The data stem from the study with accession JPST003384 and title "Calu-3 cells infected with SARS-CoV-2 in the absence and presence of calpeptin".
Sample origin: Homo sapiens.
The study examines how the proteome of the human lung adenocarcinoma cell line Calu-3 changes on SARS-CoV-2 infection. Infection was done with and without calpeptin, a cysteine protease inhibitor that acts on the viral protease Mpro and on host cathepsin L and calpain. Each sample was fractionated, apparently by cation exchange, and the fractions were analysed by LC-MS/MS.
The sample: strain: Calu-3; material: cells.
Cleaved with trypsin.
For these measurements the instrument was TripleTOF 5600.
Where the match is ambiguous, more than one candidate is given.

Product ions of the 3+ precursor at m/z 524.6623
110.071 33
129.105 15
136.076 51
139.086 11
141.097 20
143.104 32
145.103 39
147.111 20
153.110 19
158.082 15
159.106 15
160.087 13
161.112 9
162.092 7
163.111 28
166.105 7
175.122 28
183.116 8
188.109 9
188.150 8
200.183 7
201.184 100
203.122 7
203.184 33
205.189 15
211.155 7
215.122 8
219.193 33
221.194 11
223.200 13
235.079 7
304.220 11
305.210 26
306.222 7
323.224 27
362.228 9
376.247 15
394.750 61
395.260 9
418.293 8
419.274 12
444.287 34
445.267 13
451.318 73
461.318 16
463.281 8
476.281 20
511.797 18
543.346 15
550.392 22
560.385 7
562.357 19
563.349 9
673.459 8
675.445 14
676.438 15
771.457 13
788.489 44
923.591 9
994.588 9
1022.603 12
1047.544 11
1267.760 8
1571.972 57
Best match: [+304.2054]-RVIDYAVK[+304.2054]
Est. probability: 99%
Modifications: an iTRAQ 8-plex tag on the N-terminus and an iTRAQ 8-plex tag on K8; Calculated monoisotopic mass: 1570.9656 Da; Mass error: -0.4 ppm; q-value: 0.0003; Organism: Homo sapiens; Order not shown by the fragments: none
What each peak is:
110.071 33 unknown
129.105 15 unknown
136.076 51 imm. Y
139.086 11 unknown
141.097 20 unknown
143.104 32 unknown
145.103 39 unknown
147.111 20 unknown
153.110 19 unknown
158.082 15 unknown
159.106 15 unknown
160.087 13 unknown
161.112 9 unknown
162.092 7 unknown
163.111 28 unknown
166.105 7 unknown
175.122 28 unknown
183.116 8 unknown
188.109 9 unknown
188.150 8 unknown
200.183 7 unknown
201.184 100 unknown
203.122 7 unknown
203.184 33 unknown
205.189 15 unknown
211.155 7 unknown
215.122 8 unknown
219.193 33 unknown
221.194 11 unknown
223.200 13 unknown
235.079 7 unknown
304.220 11 unknown
305.210 26 tag ion
306.222 7 unknown
323.224 27 unknown
362.228 9 unknown
376.247 15 unknown
394.750 61 b4++
395.260 9 unknown
418.293 8 unknown
419.274 12 unknown
444.287 34 unknown
445.267 13 unknown
451.318 73 y1
461.318 16 b1
463.281 8 unknown
476.281 20 b5++
511.797 18 b6++
543.346 15 b2-NH3
550.392 22 y2
560.385 7 b2
562.357 19 unknown
563.349 9 unknown
673.459 8 b3
675.445 14 unknown
676.438 15 unknown
771.457 13 b4-NH3
788.489 44 b4
923.591 9 unknown
994.588 9 y6-H2O
1022.603 12 b6
1047.544 11 unknown
1267.760 8 unknown
1571.972 57 parent